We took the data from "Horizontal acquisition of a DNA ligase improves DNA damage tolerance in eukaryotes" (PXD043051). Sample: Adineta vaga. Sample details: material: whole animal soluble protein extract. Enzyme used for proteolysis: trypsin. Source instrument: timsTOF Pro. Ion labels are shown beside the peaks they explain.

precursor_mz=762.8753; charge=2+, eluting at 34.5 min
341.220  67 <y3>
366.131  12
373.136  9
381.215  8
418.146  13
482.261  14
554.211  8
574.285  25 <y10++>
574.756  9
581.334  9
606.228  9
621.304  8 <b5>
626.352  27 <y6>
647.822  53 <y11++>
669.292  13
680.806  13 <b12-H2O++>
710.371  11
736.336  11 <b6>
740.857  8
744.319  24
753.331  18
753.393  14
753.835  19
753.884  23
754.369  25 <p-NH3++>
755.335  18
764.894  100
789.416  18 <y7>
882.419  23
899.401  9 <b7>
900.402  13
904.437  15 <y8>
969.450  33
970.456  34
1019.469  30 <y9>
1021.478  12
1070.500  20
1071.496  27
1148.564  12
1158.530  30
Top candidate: MVFKDDYPSTPPK
Posterior probability: 99%
PTMs: none
Monoisotopic mass: 1523.7330 Da
Precursor error: +2.0 ppm
Bonds covered: 7 of 12
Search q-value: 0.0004
Residues the ladder does not order: M1-V2, P8-T10, P11-K13